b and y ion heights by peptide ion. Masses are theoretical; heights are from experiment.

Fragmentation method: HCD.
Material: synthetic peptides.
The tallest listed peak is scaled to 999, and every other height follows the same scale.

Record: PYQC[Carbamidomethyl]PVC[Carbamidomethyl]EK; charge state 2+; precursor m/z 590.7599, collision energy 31
- (147.113 107) y1
- (261.123 504) b2
- (276.155 82) y2
- (316.657 54) y5 2+
- (389.182 360) b3
- (396.673 7) y6 2+
- (436.186 402) y3
- (460.702 70) y7 2+
- (535.254 57) y4
- (542.234 85) y8 2+
- (549.213 195) b4
- (632.307 999) y5
- (745.334 69) b6
- (792.338 803) y6
- (905.364 25) b7
- (920.396 616) y7
- (1034.407 33) b8
- (1083.460 596) y8

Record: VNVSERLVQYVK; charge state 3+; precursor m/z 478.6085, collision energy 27
- (147.113 75) y1
- (214.119 251) b2
- (246.181 40) y2
- (269.155 3) y4 2+
- (313.187 19) b3
- (343.185 2) b6 2+
- (409.245 31) y3
- (453.282 29) y7 2+
- (513.291 3) b9 2+
- (517.803 97) y8 2+
- (537.303 41) y4
- (561.319 513) y9 2+
- (594.822 6) b10 2+
- (610.854 854) y10 2+
- (636.372 15) y5
- (667.875 999) y11 2+
- (749.456 8) y6
- (798.447 13) b7
- (1025.574 7) b9
- (1034.599 2) y8
- (1121.631 10) y9
- (1188.637 27) b10

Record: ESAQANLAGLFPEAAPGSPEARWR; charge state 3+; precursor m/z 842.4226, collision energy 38
- (175.119 801) y1
- (217.082 220) b2
- (416.178 74) b4
- (528.273 517) y9 2+
- (563.791 192) y10 2+
- (588.336 305) y4
- (599.310 493) y11 2+
- (712.357 999) y13 2+
- (785.892 383) y14 2+
- (814.432 145) y6
- (870.944 603) y16 2+
- (906.463 757) y17 2+
- (963.005 250) y18 2+
- (1020.026 382) y19 2+
- (1055.538 767) y9
- (1055.545 767) y20 2+
- (1126.575 146) y10
- (1198.609 127) y23 2+
- (1423.708 304) y13